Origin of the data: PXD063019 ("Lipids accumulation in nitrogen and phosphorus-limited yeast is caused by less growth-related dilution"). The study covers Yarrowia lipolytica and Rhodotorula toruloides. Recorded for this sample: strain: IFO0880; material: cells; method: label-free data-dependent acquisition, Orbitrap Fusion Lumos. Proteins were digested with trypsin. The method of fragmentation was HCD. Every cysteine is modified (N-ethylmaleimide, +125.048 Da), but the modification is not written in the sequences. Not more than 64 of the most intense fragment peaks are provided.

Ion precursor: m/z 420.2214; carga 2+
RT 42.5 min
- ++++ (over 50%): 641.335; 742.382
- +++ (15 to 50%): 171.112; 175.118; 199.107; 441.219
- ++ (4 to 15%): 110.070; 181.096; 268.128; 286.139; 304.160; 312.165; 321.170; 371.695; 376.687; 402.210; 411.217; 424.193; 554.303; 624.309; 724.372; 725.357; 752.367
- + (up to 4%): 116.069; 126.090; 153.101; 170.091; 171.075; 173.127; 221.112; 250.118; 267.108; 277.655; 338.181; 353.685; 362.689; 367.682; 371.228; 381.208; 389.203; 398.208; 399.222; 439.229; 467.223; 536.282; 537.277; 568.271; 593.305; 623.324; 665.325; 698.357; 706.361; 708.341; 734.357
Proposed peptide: PTSIHER
Confidence: 0.99
Other possibilities: none
Calculated mass: 838.4297 Da | Precursor mass error: -1.7 ppm | Bond coverage: 6 of 6 | Observed mass: 838.428 Da
Fragment assignments: {"175.118": "y1", "304.160": "y2", "441.219": "y3", "554.303": "y4", "277.655": "y4++", "641.335": "y5", "321.170": "y5++", "742.382": "y6", "371.695": "y6++", "199.107": "b2", "286.139": "b3", "399.222": "b4", "536.282": "b5", "665.325": "b6", "424.193": "y3-NH3", "537.277": "y4-NH3", "623.324": "y5-H2O", "624.309": "y5-NH3", "312.165": "y5-H2O++", "724.372": "y6-H2O", "725.357": "y6-NH3", "362.689": "y6-H2O++", "181.096": "b2-H2O", "268.128": "b3-H2O", "381.208": "b4-H2O", "171.112": "a2", "371.228": "a4", "411.217": "p-H2O++", "267.108": "HE internal", "338.181": "SIH internal", "439.229": "TSIH internal", "467.223": "SIHE internal", "110.070": "imm(H)"}